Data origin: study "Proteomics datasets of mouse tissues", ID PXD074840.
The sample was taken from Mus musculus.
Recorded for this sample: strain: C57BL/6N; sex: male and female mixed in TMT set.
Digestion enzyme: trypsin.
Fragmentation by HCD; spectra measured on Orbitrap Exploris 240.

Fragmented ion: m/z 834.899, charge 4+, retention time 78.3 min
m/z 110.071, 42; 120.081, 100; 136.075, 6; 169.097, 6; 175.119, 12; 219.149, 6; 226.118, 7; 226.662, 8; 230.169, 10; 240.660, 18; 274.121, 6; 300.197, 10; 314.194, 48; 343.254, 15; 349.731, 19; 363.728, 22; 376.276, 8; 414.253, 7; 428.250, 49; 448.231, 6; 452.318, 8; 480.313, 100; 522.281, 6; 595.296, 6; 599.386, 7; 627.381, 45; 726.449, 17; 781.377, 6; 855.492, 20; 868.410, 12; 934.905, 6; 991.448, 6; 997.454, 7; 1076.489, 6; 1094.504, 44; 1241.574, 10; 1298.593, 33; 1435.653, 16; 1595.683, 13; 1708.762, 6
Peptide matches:
#1 [TMT6plex]-LHFVEMGSGPALC[Carbamidomethyl]LC[Carbamidomethyl]HGFPESWFSWR (firm)
Modifications: a TMT 6/10/11-plex tag on the N-terminus, carbamidomethylation on C13 and carbamidomethylation on C15
Formula: C151[13C]4H219N38[15N]O38S3
Cleavages seen: 20 of 25
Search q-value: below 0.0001
Protein: Bifunctional epoxide hydrolase 2 (Ephx2, P34914)
Residues: 248-273
Species: Mus musculus
Measured neutral mass: 3335.567 Da
Order not shown by the fragments: M6-G7, S8-A11, S24-W25
Explained peaks: 175.119 y1 +R; 448.231 y3 +SW; 595.296 y4 +F; 781.377 y5 +W; 868.410 y6 +S; 997.454 y7 +E; 1094.504 y8 +P; 1241.574 y9 +F; 1298.593 y10 +G; 1435.653 y11 +H; 1595.683 y12 +C[Carbamidomethyl]; 1708.762 y13 +L; 934.905 y14^2 +C[Carbamidomethyl]; 991.448 y15^2 +L; 343.254 b1 +[TMT6plex]-L; 480.313 b2 +H; 240.660 b2^2; 627.381 b3 +F; 314.194 b3^2; 726.449 b4 +V; 363.728 b4^2; 855.492 b5 +E; 428.250 b5^2; 522.281 b7^2 +MG; 1076.489 y8-H2O; 452.318 a2; 599.386 a3; 169.097 internal PA; 226.118 internal GPA; 274.121 internal LC[Carbamidomethyl]; 110.071 Imm-H; 120.081 Imm-F; 230.169 cleaved tag